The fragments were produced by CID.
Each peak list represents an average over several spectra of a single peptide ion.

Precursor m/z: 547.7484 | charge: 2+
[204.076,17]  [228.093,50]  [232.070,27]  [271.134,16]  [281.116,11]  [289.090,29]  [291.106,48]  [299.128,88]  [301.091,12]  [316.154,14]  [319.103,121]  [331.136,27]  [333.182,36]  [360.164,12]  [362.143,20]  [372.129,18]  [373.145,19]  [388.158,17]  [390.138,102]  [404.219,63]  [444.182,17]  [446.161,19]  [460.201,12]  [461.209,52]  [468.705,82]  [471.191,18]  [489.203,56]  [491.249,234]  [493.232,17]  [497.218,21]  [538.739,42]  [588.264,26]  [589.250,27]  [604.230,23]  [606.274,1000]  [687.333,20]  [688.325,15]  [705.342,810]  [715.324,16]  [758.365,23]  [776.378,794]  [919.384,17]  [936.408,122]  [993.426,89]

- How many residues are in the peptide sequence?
  The peptide has 11 residues.

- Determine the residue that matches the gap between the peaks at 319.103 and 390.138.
  The gap amounts to 71.035; the matching residue is alanine (A) at residue mass 71.037.

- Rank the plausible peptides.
  TGC(+57.02)AVDSATGR 99%

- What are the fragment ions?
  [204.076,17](int. C(+57.02)A-CO)  [228.093,50](?)  [232.070,27](int. C(+57.02)A)  [271.134,16](?)  [281.116,11](?)  [289.090,29](int. GC(+57.02)A)  [291.106,48](a3)  [299.128,88](?)  [301.091,12](b3-H2O)  [316.154,14](y3-NH3)  [319.103,121](b3)  [331.136,27](int. C(+57.02)AV)  [333.182,36](y3)  [360.164,12](?)  [362.143,20](a4)  [372.129,18](b4-H2O)  [373.145,19](?)  [388.158,17](int. GC(+57.02)AV)  [390.138,102](b4)  [404.219,63](y4)  [444.182,17](?)  [446.161,19](int. C(+57.02)AVD)  [460.201,12](?)  [461.209,52](a5)  [468.705,82](y9++)  [471.191,18](b5-H2O)  [489.203,56](b5)  [491.249,234](y5)  [493.232,17](?)  [497.218,21](y10++)  [538.739,42](parent-H2O++)  [588.264,26](y6-H2O)  [589.250,27](y6-NH3)  [604.230,23](b6)  [606.274,1000](y6)  [687.333,20](y7-H2O)  [688.325,15](y7-H2O iso1)  [705.342,810](y7)  [715.324,16](?)  [758.365,23](y8-H2O)  [776.378,794](y8)  [919.384,17](y9-NH3)  [936.408,122](y9)  [993.426,89](y10)

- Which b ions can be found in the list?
  b3, b4, b5 and b6.

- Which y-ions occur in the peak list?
  y3, y4, y5, y6, y7, y8, y9 and y10.